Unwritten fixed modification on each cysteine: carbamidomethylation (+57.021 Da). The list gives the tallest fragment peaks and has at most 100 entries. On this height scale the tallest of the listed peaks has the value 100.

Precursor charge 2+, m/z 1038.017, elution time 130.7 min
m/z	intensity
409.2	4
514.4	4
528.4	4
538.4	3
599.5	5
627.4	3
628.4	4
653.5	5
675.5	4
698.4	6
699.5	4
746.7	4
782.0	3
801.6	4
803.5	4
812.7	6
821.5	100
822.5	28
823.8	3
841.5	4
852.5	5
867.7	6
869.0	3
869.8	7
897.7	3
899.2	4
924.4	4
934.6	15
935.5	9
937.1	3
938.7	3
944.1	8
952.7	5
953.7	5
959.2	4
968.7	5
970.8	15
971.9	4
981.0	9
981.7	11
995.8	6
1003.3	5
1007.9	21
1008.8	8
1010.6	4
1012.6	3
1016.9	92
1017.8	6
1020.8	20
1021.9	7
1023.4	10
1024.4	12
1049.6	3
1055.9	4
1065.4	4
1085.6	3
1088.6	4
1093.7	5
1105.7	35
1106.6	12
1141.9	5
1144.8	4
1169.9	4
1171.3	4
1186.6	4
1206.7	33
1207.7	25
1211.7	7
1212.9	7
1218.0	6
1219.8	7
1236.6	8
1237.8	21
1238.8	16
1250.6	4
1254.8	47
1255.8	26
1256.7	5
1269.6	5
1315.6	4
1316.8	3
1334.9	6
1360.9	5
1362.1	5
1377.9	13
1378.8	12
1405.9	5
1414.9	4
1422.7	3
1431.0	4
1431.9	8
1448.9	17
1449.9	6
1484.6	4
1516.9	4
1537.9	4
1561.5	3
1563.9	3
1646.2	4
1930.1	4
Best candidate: DLLDGIAK[Carbamyl]TGNLPADEDFK - 90%
Chemical formula: C90H143N23O33
Theoretical neutral mass: 2074.0219 Da
Protein match: ATP synthase subunit alpha (atpA, P37808)
Residues: 470-488
Peak annotations: 514.4 -> b5+ | 538.4 -> y4+ | 599.5 -> a6+ | 627.4 -> b6+ | 653.5 -> y5+ | 698.4 -> b7+ | 803.5 -> y7-H2O+ | 821.5 -> y7+ | 822.5 -> y7+ iso1 | 934.6 -> y8+ | 935.5 -> y8+ iso1 | 952.7 -> b9-H2O+ | 953.7 -> b9-NH3+ | 970.8 -> b9+ | 971.9 -> b9+ iso1 | 1010.6 -> b10-NH3+ | 1088.6 -> y10-NH3+ | 1105.7 -> y10+ | 1106.6 -> y10+ iso1 | 1206.7 -> y11+ | 1207.7 -> y11+ iso1 | 1237.8 -> b12-NH3+ | 1238.8 -> b12-NH3+ iso1 | 1254.8 -> b12+ | 1255.8 -> b12+ iso1 | 1334.9 -> b13-NH3+ | 1377.9 -> y12+ | 1378.8 -> y12+ iso1 | 1405.9 -> b14-NH3+ | 1431.9 -> y13-NH3+ | 1448.9 -> y13+ | 1449.9 -> y13+ iso1 | 1537.9 -> b15+

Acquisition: Organism: Bacillus subtilis subsp. subtilis str. 168. Conditions of this sample: strain: 168 trp+; material: cells; extract: Lys-C digest; method: LTQ Orbitrap Elite, CID. Method used for fragmentation: CID. Fragment masses are of low resolution, good to about 0.5 m/z.